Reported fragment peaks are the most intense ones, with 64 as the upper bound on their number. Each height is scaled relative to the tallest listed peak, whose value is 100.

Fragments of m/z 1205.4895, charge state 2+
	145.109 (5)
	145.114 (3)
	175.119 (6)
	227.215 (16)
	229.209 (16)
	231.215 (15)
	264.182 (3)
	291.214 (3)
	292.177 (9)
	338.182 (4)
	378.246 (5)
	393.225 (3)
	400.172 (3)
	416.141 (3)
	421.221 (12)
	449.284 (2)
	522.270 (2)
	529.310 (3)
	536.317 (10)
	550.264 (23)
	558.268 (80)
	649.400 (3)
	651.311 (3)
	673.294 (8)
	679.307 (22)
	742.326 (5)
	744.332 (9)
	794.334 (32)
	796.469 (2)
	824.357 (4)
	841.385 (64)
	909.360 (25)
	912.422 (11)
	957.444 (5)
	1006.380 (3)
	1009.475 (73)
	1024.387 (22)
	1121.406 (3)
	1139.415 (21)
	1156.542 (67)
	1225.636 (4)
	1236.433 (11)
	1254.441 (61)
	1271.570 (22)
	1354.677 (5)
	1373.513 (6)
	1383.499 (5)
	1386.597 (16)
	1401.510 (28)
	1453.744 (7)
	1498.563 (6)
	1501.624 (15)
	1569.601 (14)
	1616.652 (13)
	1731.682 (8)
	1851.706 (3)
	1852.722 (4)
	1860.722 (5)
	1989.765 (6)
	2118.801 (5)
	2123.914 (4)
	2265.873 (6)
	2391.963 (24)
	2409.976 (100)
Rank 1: (itraq4)-FEEEDDDDDFPAPADGYYR (99%)
Chemical formula: C103[13C]3H140N23[15N]O41
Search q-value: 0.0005
Organism: Mus musculus
Precursor neutral mass: 2408.964 Da
Order taken from the database: G16-Y17
Labelled peaks:
y1	175.119
y2	338.182
y4	558.268
y5	673.294
y6	744.332
y7	841.385
y8	912.422
y9	1009.475
y10	1156.542
y11	1271.570
y12	1386.597
y13	1501.624
y14	1616.652
y15	1731.682
y16	1860.722
y17	1989.765
y18	2118.801
b1	292.177
b2	421.221
b3	550.264
b4	679.307
b5	794.334
b6	909.360
b7	1024.387
b8	1139.415
b9	1254.441
b10	1401.510
b11	1498.563
b12	1569.601
b15	1852.722
y7-NH3	824.357
b7-H2O	1006.380
b8-H2O	1121.406
b9-H2O	1236.433
b10-H2O	1383.499
a1	264.182
a2	393.225
a3	522.270
a4	651.311
a10	1373.513
p	2409.976
cleaved tag	145.109

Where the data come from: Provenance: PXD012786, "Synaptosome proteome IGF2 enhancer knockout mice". Organism of origin: Mus musculus. The sample: strain: 129S1 background; material: striatal synaptosomes; itraq channels: wild type and Igf2 enhancer knockout striatum pools. The digesting enzyme was trypsin. Acquired on Q Exactive.